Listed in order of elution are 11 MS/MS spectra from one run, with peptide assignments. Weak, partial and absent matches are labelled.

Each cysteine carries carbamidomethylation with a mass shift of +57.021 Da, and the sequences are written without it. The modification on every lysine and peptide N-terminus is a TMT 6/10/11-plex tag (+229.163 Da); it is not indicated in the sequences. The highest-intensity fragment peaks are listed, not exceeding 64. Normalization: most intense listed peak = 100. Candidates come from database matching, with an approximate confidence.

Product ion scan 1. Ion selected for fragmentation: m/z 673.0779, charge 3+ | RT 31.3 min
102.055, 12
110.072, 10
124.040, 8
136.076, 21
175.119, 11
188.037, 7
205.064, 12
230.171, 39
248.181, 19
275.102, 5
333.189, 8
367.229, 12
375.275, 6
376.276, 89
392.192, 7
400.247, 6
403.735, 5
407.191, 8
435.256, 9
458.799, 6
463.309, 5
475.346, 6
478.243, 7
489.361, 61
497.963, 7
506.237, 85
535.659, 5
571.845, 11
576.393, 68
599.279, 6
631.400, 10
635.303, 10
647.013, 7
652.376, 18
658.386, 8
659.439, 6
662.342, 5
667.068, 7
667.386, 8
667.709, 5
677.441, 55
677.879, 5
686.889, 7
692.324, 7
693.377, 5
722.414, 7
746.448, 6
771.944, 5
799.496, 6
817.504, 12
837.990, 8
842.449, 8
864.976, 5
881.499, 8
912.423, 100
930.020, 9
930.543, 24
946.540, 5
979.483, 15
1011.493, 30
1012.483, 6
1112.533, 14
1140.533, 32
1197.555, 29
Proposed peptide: ISEKPETEAVVK
Certainty: more likely than not
Precursor neutral mass: 2016.212 Da
Marked peaks: 102.055 = E immonium, 230.171 = intact tag, 376.276 = y1, 458.799 = b4^2, 475.346 = y2, 571.845 = b6^2, 667.068 = parent-18^3, 677.879 = b8-18^2, 686.889 = b8^2, 722.414 = b9^2, 771.944 = b10^2, 837.990 = y11^2

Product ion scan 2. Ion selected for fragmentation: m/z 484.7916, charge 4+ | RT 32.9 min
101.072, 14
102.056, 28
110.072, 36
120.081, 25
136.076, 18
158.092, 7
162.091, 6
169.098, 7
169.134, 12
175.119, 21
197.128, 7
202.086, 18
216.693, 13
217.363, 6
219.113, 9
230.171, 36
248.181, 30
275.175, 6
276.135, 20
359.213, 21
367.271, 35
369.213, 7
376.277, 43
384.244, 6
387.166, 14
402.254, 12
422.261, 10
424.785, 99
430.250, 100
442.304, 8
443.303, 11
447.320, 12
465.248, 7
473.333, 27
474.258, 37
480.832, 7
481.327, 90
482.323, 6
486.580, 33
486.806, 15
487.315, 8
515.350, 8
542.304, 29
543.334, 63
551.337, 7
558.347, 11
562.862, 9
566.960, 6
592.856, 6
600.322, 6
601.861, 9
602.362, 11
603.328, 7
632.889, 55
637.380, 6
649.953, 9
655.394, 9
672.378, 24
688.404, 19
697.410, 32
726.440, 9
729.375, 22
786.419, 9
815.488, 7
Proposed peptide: EAIEGT[-18.0106]YIDKK
Certainty: highly likely
Mods: dehydration on T6
Calculated monoisotopic mass: 1935.1286 Da
Precursor neutral mass: 1935.137 Da
Marked peaks: 102.056 = E immonium, 136.076 = Y immonium, 230.171 = intact tag, 359.213 = b1, 367.271 = y2^2, 376.277 = y1, 402.254 = a2, 422.261 = y7^3, 424.785 = y3^2, 430.250 = b2, 481.327 = y4^2, 543.334 = b3, 562.862 = y5^2, 632.889 = y7^2, 672.378 = b4, 688.404 = y8-18^2, 697.410 = y8^2

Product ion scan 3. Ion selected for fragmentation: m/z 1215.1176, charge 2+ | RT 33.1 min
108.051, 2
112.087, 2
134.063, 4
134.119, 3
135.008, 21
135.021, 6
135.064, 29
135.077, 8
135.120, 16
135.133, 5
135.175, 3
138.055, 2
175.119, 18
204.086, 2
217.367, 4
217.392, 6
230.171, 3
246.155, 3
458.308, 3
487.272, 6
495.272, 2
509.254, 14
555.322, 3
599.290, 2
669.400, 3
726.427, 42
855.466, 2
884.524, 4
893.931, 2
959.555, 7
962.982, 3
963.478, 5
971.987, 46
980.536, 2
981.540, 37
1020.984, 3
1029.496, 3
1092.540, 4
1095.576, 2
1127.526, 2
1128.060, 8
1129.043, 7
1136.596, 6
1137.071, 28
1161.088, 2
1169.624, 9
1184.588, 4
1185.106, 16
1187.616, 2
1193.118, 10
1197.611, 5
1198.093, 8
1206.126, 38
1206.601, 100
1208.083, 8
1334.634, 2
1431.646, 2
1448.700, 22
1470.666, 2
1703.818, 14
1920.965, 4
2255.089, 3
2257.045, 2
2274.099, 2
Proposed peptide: AADKDNCFATEGPNLVAR plus a sodium ion in place of a proton (+21.982 Da), site not determined
Certainty: highly likely
Source protein: Albumin (Alb, P02770)
Location: 585-602
Species: Rattus norvegicus
Precursor neutral mass: 2428.221 Da
Marked peaks: 112.087 = R-17 immonium, 175.119 = y1, 230.171 = intact tag, 246.155 = y2, 458.308 = y4, 495.272 = int(D[+21.9819]K), 509.254 = b3, 555.322 = y5-17, 669.400 = y6, 726.427 = y7, 855.466 = y8, 981.540 = b5, 1020.984 = y16-17^2, 1029.496 = y16^2, 1092.540 = b16^2, 1095.576 = b6, 1128.060 = b17^2, 1206.126 = parent-18^2, 1206.601 = parent-17^2, 1334.634 = y12, 1431.646 = y13-17, 1448.700 = y13, 1703.818 = b11, 1920.965 = y15, 2255.089 = b17

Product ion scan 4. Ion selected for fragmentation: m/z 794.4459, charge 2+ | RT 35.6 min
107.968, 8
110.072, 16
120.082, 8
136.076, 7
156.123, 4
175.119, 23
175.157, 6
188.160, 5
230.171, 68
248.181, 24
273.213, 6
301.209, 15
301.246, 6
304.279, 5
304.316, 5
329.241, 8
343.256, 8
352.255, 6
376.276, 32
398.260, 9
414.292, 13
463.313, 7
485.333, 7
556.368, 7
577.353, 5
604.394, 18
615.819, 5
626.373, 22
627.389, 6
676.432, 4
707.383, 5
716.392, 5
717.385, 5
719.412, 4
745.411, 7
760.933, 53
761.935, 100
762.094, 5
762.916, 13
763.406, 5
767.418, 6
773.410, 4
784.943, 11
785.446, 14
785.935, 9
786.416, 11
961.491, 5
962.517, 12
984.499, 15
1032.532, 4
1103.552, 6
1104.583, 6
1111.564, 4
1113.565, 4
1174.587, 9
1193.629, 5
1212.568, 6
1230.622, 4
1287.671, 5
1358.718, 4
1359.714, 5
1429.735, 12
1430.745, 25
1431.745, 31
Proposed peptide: ALAAAGYDVEK plus a sodium ion in place of a proton (+21.982 Da), site not determined
Certainty: highly likely
Precursor neutral mass: 1586.877 Da
Marked peaks: 136.076 = Y immonium, 230.171 = intact tag, 273.213 = a1, 301.209 = b1, 376.276 = y1, 414.292 = b2, 485.333 = b3, 556.368 = b4, 626.373 = y3, 785.446 = parent-18^2, 785.935 = parent-17^2, 961.491 = y6, 962.517 = b8, 1032.532 = y7, 1103.552 = y8, 1174.587 = y9, 1287.671 = y10

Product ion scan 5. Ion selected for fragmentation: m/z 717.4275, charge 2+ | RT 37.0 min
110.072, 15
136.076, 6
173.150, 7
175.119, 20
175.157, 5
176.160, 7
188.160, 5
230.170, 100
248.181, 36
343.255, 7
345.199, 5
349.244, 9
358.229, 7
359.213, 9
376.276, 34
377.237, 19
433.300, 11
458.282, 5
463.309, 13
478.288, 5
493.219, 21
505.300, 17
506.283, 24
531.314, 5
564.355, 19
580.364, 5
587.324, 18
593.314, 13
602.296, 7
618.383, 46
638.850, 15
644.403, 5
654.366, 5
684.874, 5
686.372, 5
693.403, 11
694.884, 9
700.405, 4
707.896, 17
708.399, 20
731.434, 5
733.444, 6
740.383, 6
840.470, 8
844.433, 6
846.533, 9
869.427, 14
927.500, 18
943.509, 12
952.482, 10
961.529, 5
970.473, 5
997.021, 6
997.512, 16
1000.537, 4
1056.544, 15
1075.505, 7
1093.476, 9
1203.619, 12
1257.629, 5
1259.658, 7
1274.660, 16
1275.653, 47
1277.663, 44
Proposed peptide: ELDISNVGK with an M+1 precursor
Certainty: about even
Precursor neutral mass: 1432.840 Da (M+1 peak)
Marked peaks: 230.170 = intact tag, 359.213 = b1, 376.276 = y1, 433.300 = y2, 587.324 = b3, 700.405 = b4, 708.399 = parent-17^2, 733.444 = y5, 846.533 = y6, 1000.537 = b7

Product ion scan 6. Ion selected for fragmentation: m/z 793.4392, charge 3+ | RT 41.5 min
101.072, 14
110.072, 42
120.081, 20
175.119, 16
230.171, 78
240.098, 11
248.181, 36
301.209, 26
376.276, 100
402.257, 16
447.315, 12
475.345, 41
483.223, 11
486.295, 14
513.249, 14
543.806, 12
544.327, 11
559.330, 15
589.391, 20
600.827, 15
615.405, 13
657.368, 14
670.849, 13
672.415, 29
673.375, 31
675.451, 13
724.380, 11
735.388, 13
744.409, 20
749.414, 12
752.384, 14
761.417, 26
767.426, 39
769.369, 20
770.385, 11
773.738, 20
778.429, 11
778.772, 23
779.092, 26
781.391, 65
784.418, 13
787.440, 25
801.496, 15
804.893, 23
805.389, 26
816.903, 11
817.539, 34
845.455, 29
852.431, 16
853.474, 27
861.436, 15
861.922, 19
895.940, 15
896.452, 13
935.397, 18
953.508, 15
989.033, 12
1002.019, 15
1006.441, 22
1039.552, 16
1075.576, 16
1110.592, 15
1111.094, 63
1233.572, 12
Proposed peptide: ATAAEATPGPGVTADAASIVK + a sodium ion in place of a proton (+21.982 Da) (site open)
Certainty: highly likely
Source protein: H/ACA ribonucleoprotein complex subunit DKC1 (Dkc1, P40615)
Location: 427-447
Species: Rattus norvegicus
Precursor neutral mass: 2377.296 Da
Marked peaks: 230.171 = intact tag, 301.209 = b1, 376.276 = y1, 402.257 = b2, 475.345 = y2, 544.327 = b4, 673.375 = b5, 675.451 = y4, 744.409 = b6, 767.426 = y14^2, 787.440 = parent-18^3, 817.539 = y6, 845.455 = b7, 853.474 = y16^2, 953.508 = y18^2, 989.033 = y19^2, 1039.552 = y20^2

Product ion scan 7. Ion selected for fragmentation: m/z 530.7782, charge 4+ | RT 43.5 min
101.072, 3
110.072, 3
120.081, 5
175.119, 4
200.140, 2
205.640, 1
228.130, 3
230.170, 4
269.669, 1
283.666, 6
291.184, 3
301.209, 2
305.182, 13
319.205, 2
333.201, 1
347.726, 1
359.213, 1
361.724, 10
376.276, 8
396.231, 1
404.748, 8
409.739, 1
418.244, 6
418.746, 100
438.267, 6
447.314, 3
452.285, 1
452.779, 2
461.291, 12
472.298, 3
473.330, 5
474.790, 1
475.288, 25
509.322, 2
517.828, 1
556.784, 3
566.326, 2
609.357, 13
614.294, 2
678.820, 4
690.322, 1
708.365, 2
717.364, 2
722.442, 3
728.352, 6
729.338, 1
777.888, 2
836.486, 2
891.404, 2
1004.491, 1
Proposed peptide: AHQVVEDGYEFFAK plus a sodium ion in place of a proton (+21.982 Da), site not determined
Certainty: highly likely
Precursor neutral mass: 2119.084 Da
Marked peaks: 101.072 = Q immonium, 110.072 = H immonium, 120.081 = F immonium, 230.170 = intact tag, 283.666 = b3^2, 301.209 = b1, 333.201 = b4^2, 376.276 = y1, 438.267 = b2, 447.314 = y2, 556.784 = y7^2, 566.326 = b3, 614.294 = y8^2, 678.820 = y9^2, 690.322 = b10^2, 728.352 = y10^2, 777.888 = y11^2

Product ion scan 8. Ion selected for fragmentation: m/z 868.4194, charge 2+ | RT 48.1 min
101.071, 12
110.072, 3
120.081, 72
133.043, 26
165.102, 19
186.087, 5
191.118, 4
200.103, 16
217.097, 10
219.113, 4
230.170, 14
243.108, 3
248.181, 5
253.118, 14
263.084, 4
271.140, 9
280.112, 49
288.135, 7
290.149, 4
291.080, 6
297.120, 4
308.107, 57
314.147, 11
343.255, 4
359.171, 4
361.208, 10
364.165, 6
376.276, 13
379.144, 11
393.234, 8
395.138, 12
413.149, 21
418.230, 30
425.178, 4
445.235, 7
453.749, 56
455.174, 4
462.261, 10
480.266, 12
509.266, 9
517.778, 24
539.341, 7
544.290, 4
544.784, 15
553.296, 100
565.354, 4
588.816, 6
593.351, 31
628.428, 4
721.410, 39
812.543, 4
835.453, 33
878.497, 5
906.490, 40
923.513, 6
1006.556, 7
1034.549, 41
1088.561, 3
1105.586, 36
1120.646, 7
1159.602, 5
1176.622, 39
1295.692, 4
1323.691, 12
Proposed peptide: YSIQNAQAAFCFS
Certainty: almost certain
Mods: only the fixed ones
Calculated monoisotopic mass: 1734.8238 Da
Source protein: Somatotropin (Gh1, P01244)
Location: 68-80
Species: Rattus norvegicus
Precursor neutral mass: 1734.824 Da
Marked peaks: 101.071 = Q immonium, 120.081 = F immonium, 133.043 = C(cam) immonium, 186.087 = int(NA), 191.118 = int(AF-28), 200.103 = int(AQ), 219.113 = int(AF), 230.170 = intact tag, 243.108 = int(QN), 253.118 = y2, 271.140 = int(AQA), 280.112 = int(FC-28), 290.149 = int(AAF), 308.107 = int(FC), 314.147 = int(QNA), 379.144 = int(AFC), 393.234 = b1, 395.138 = y3-18, 413.149 = y3, 455.174 = int(FCF), 462.261 = b2-18, 480.266 = b2, 565.354 = a3, 593.351 = b3, 721.410 = b4, 835.453 = b5, 878.497 = a6, 906.490 = b6, 1006.556 = a7, 1034.549 = b7, 1088.561 = b8-17, 1105.586 = b8, 1159.602 = b9-17, 1176.622 = b9, 1295.692 = a10, 1323.691 = b10

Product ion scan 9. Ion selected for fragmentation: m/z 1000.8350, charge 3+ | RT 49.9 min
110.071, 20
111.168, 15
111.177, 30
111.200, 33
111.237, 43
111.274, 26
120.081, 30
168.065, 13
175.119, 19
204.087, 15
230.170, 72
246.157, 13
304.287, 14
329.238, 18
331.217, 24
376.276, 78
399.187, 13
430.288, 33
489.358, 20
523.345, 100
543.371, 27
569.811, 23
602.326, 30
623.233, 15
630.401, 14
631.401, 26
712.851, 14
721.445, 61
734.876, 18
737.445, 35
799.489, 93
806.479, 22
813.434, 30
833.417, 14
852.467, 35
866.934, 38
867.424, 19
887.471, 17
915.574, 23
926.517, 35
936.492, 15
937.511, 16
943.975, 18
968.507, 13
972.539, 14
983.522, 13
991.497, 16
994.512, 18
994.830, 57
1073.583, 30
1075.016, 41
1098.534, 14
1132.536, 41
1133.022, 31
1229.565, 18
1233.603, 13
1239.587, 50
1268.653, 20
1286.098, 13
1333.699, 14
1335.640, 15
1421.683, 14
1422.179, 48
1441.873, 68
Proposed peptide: TVLSANADHMAQIEGLMDDVDFK and a sodium ion in place of a proton (+21.982 Da), position not fixed by the fragments
Certainty: highly likely
Source protein: Hypoxia up-regulated protein 1 (Hyou1, Q63617)
Location: 318-340
Species: Rattus norvegicus
Precursor neutral mass: 2999.483 Da
Marked peaks: 110.071 = H immonium, 120.081 = F immonium, 230.170 = intact tag, 331.217 = b1, 376.276 = y1, 430.288 = b2, 523.345 = y2, 543.371 = b3, 569.811 = b9^2, 630.401 = b4, 734.876 = b12^2, 737.445 = y4, 852.467 = y5, 866.934 = b14^2, 983.522 = b8-18, 994.830 = parent-18^3, 1075.016 = b18^2, 1098.534 = y7, 1132.536 = b19^2, 1229.565 = y20^2, 1239.587 = b21^2, 1268.653 = y9, 1286.098 = y21^2, 1335.640 = y22^2

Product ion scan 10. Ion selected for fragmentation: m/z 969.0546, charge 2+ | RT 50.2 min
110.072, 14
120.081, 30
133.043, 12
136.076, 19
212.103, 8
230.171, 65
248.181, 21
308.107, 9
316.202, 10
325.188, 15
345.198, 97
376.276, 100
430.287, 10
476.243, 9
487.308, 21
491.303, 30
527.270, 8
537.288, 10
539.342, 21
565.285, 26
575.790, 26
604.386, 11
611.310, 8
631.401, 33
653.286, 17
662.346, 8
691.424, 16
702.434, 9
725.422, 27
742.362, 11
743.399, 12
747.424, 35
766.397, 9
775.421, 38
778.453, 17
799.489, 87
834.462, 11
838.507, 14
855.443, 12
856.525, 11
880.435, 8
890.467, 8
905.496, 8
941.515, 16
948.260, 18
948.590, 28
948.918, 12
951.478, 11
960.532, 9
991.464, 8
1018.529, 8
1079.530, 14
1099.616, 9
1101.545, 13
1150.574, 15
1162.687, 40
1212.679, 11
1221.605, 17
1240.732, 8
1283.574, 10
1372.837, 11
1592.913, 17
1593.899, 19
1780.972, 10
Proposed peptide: N[+0.9840]GYPIPQVIWYK
Certainty: almost certain
Mods: deamidation on N1
Calculated monoisotopic mass: 1936.0864 Da
Source protein: Cell surface glycoprotein MUC18 (Mcam, Q9EPF2)
Location: 167-178
Species: Rattus norvegicus
Precursor neutral mass: 1936.095 Da
Marked peaks: 136.076 = Y immonium, 230.171 = intact tag, 325.188 = int(PQV), 345.198 = b1, 376.276 = y1, 537.288 = a3, 539.342 = y2, 565.285 = b3, 662.346 = b4, 725.422 = y3, 747.424 = a5, 775.421 = b5, 838.507 = y4, 855.443 = b6-17, 960.532 = parent-17^2, 1099.616 = b8, 1162.687 = y7, 1212.679 = b9, 1372.837 = y9, 1592.913 = y11

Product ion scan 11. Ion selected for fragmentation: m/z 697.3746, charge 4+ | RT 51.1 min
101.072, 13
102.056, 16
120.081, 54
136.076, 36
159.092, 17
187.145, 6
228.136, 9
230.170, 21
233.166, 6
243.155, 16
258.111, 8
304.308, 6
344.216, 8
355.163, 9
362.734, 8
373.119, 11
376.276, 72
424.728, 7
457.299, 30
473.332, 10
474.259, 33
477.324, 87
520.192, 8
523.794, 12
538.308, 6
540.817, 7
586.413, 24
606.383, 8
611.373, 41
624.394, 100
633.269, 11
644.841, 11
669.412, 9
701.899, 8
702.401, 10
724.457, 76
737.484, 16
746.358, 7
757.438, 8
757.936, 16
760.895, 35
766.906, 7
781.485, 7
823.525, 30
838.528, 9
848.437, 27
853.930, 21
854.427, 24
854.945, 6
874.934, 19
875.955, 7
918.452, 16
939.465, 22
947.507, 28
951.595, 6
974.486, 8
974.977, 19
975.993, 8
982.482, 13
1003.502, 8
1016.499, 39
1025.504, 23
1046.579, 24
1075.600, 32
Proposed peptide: NLPGLVQEGEPFSEEATLFTK + a sodium ion in place of a proton (+21.982 Da) (site open)
Certainty: highly likely
Source protein: Staphylococcal nuclease domain-containing protein 1 (Snd1, Q66X93)
Location: 565-585
Species: Rattus norvegicus
Precursor neutral mass: 2785.469 Da
Marked peaks: 101.072 = Q immonium, 102.056 = E immonium, 120.081 = F immonium, 228.136 = int(VQ), 230.170 = intact tag, 258.111 = int(QE), 344.216 = b1, 376.276 = y1, 457.299 = b2, 477.324 = y2, 606.383 = y3-18, 611.373 = b4, 624.394 = y3, 724.457 = b5, 737.484 = y4, 823.525 = b6, 838.528 = y5, 853.930 = y13^2, 854.427 = y13^2 isotope, 918.452 = y14^2, 951.595 = b7, 982.482 = y15^2

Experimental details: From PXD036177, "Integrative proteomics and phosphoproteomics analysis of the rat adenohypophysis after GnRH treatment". Sample: Rattus norvegicus. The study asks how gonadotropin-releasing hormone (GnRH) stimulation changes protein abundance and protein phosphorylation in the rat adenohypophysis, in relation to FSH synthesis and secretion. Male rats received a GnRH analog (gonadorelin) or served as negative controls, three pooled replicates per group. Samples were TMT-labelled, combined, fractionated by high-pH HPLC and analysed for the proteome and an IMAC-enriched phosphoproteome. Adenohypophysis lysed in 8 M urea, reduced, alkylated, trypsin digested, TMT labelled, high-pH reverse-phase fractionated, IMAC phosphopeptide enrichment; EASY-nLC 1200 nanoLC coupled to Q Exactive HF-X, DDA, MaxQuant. Conditions of this sample: material: adenohypophysis; multiplexed conditions: negative control and GnRH (gonadorelin) treated. The peptides result from digestion with trypsin. The peptide ions were fragmented by HCD.